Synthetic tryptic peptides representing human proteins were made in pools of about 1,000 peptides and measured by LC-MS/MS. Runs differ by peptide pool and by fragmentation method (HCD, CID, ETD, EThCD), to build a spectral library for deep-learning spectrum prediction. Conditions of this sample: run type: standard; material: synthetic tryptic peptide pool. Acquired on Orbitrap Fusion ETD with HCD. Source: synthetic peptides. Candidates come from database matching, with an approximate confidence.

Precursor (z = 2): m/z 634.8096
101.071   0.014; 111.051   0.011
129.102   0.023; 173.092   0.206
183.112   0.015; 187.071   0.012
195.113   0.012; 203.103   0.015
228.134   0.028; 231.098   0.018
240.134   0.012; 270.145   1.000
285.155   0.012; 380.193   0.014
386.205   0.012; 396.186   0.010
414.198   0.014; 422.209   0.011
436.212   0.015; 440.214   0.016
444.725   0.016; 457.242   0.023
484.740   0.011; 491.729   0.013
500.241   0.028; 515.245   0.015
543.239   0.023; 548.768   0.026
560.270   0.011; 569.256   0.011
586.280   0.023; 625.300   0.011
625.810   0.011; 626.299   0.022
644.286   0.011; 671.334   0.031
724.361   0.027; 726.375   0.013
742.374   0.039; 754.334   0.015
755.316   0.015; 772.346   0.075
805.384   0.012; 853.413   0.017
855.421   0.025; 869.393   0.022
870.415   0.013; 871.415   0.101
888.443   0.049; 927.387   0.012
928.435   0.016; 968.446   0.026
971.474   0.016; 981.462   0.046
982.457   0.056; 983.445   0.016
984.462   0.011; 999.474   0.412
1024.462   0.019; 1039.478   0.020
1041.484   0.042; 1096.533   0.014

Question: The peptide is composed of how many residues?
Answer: Residue count: 13.

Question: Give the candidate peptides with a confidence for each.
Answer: AGVGEEKAEQPPG (prob. 0.99)

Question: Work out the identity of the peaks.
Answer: y2 = 173.092, y3 = 270.145, y7 = 726.375, y8 = 855.421, y9 = 984.462, y10 = 1041.484, b3 = 228.134, b4 = 285.155, b5 = 414.198, b6 = 543.239, b7 = 671.334, b8 = 742.374, b9 = 871.415, b9^2+ = 436.212, b10 = 999.474, b10^2+ = 500.241, b11 = 1096.533, b11^2+ = 548.768, y4-H2O = 380.193, y10-NH3 = 1024.462, b5-H2O = 396.186, b8-H2O = 724.361, b10-H2O = 981.462, b10-NH3 = 982.457, b10-NH3^2+ = 491.729, a2 = 101.071, a5 = 386.205, a6 = 515.245, a10 = 971.474, precursor-H2O^2+ = 625.810, precursor-NH3^2+ = 626.299, int GE = 187.071, int PP = 195.113, int KAEQ = 457.242, b10-NH3 isotope = 983.445

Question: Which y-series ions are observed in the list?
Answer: y2, y3, y7, y8, y9 and y10.

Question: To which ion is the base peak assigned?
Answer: At m/z 270.145 the ion is y3, which denotes the last 3 residues (PPG), charge 1+.